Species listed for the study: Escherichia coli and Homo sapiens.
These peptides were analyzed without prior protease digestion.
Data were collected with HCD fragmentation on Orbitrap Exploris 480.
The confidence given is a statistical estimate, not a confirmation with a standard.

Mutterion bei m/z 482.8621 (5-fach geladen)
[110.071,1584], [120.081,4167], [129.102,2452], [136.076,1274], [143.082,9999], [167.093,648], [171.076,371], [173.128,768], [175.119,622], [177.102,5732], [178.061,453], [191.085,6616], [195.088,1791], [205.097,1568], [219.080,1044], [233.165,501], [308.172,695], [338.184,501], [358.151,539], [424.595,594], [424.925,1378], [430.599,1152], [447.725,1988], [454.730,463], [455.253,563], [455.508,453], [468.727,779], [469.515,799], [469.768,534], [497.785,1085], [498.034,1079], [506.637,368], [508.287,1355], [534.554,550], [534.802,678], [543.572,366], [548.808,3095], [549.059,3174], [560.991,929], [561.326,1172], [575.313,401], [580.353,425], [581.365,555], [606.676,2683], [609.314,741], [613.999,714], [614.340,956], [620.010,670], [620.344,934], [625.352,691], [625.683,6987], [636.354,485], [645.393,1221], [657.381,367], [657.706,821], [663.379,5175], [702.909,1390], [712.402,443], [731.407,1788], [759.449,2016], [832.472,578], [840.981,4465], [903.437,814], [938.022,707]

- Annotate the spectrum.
  175.119,y1 +R
338.184,y2 +Y
508.287,y4 +GL
581.365,y9++
645.393,y10++ +Q
430.599,y10+++
702.909,y11++ +D
759.449,y12++ +L
506.637,y12+++
840.981,y13++ +Y
560.991,y13+++
606.676,y14+++ +H
938.022,y15++ +G
625.683,y15+++
663.379,y16+++ +I
712.402,y17+++ +F
731.407,y18+++ +G
219.080,b2 +SM
832.472,y13-NH3++
191.085,a2
167.093,internal GH-CO
177.102,internal GF-CO
195.088,internal GH
205.097,internal GF
308.172,internal IGH
358.151,internal GHY
110.071,H immonium
120.081,F immonium
136.076,Y immonium
561.326,y13+++ iso1

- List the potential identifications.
  - SMGFIGHYLDQKRLKQGLYR [99%]

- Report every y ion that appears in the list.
  y1, y2, y4, y9, y10, y11, y12, y13, y14, y15, y16, y17 and y18.